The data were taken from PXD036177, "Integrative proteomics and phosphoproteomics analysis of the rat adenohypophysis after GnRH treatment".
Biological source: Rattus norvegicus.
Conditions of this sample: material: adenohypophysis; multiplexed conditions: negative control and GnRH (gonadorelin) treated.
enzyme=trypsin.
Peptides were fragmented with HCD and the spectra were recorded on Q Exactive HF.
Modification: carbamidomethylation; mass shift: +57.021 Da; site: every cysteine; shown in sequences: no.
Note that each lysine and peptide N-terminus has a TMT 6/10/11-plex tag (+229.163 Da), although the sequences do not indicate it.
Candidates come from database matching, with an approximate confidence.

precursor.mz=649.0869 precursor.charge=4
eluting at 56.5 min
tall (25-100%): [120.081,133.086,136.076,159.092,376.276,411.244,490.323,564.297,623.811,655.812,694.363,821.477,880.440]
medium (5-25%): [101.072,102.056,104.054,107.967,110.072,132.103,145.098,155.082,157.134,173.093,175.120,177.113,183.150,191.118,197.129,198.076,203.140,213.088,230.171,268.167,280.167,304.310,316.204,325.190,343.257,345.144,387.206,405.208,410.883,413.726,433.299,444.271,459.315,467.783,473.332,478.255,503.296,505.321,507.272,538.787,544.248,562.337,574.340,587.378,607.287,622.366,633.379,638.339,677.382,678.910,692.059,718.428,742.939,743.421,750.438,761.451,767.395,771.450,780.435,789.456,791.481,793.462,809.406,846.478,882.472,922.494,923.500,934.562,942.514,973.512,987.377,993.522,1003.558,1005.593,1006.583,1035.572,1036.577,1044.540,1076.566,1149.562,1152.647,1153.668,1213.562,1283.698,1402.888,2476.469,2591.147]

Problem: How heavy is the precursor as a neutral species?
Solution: 2592.318 Da = 4 × (m/z − 1.00728).

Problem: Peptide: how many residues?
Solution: Residues: 18.

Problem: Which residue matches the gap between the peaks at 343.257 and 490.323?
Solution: Taking the difference yields 147.066, in agreement with phenylalanine (F), residue mass 147.068.

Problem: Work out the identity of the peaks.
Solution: {"376.28": "y1 +K", "638.34": "y3 +DM[Oxidation]", "1213.56": "y8", "607.29": "y8 2+", "655.81": "y9 2+ +P", "343.26": "b1 +L", "490.32": "b2 +F", "587.38": "b3 +P", "750.44": "b4 +Y", "821.48": "b5 +A", "934.56": "b6 +L", "1005.59": "b7 +A", "1283.70": "b9 +FM", "459.32": "y2-CH4SO", "574.34": "y3-CH4SO", "1149.56": "y8-CH4SO", "623.81": "y9-CH4SO 2+", "102.06": "Imm-E", "104.05": "Imm-M", "120.08": "Imm-F", "136.08": "Imm-Y", "230.17": "tag ion"}

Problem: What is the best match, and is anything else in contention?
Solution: LFPYALAFMPPGYEEDM[Oxidation]K - near certain, 99%

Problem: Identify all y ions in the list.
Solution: y1, y3, y8 and y9.

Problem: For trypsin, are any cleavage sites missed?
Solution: No missed sites.

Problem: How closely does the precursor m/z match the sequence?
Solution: The error is +5.2 ppm, given a calculated m/z of 649.0835.

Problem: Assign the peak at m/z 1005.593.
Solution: Peak at m/z 1005.593, assigned b7: the first 7 residues (LFPYALA), charge 1+.